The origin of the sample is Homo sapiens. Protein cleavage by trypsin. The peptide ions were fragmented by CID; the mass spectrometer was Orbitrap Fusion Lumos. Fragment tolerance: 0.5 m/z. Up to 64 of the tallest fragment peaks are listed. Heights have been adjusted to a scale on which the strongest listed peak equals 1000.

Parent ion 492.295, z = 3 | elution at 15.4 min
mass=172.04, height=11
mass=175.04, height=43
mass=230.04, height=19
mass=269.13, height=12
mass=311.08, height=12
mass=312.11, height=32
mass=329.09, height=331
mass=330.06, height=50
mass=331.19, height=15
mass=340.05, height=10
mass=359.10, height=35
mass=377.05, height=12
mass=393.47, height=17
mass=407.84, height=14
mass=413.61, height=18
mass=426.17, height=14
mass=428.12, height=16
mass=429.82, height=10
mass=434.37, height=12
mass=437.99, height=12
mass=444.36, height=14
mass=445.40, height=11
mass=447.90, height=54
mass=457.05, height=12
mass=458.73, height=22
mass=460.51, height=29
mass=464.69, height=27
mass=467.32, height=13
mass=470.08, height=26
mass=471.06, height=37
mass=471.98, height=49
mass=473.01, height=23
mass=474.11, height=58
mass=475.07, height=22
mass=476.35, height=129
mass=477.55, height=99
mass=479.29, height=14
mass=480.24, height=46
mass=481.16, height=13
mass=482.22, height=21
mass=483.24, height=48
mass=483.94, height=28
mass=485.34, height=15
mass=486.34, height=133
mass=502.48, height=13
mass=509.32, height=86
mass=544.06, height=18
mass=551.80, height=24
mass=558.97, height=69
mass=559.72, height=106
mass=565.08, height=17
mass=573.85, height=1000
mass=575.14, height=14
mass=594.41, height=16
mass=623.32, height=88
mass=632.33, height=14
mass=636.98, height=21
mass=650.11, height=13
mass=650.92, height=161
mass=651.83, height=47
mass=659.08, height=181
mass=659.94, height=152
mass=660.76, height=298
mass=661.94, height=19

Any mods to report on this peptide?
Yes. Modification list: a TMT 6/10/11-plex tag on the N-terminus and a TMT 6/10/11-plex tag on K5.

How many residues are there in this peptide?
The peptide is 9 residues long.

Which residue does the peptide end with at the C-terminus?
Arginine [R].

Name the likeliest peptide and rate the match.
(tmt)-ELSTK(tmt)EPGR (confident)

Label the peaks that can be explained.
| m/z | ion |
|---|---|
| 175.04 | y1 |
| 312.11 | y3-NH3 |
| 329.09 | y3 |
| 359.10 | b1 |
| 458.73 | y6 2+ |
| 486.34 | precursor-H2O 3+ |
| 509.32 | b5 2+ |
| 573.85 | b6 2+ |
| 650.92 | b8 2+ |

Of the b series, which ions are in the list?
b1, b5, b6 and b8.

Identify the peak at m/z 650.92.
m/z 650.92 is b8 2+: the first 8 residues (ELSTKEPG), charge 2+.